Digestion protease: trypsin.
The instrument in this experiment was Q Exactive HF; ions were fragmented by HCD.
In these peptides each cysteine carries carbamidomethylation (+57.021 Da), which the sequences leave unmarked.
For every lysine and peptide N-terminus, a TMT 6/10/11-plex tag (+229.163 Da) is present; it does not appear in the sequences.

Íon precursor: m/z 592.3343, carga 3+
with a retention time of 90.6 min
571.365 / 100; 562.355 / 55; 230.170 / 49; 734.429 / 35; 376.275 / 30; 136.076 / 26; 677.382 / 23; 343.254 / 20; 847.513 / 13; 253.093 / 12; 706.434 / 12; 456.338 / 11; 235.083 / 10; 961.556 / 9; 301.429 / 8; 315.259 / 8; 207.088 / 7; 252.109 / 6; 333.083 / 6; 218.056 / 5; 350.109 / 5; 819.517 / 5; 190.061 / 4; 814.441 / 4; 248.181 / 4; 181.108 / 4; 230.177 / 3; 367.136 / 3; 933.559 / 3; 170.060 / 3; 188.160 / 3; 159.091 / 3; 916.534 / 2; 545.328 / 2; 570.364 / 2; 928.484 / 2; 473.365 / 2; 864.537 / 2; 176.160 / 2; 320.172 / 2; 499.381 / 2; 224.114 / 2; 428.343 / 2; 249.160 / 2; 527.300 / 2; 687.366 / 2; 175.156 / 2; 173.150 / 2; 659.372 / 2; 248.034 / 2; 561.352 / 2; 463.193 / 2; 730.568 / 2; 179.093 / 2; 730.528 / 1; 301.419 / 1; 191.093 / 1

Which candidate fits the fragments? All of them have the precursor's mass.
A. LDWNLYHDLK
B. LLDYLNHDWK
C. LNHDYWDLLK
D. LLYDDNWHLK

B: LLDYLNHDWK. Matched b and y fragment ions: 3 for A, 11 for B, 2 for C and 4 for D.

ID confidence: very strong
Ions assigned: y1+ 376.275, y2+ 562.355, y3+ 677.382, y4+ 814.441, y5+ 928.484, b1+ 343.254, b2+ 456.338, b3+ 571.365, b4+ 734.429, b5+ 847.513, b6+ 961.556, y2-NH3+ 545.328, y3-H2O+ 659.372, a1+ 315.259, a2+ 428.343, a4+ 706.434, a5+ 819.517, a6+ 933.559, int NH-CO 224.114, int NH 252.109, int HD 253.093, int NHD 367.136, immonium Y 136.076, immonium W 159.091, cleaved tag 230.170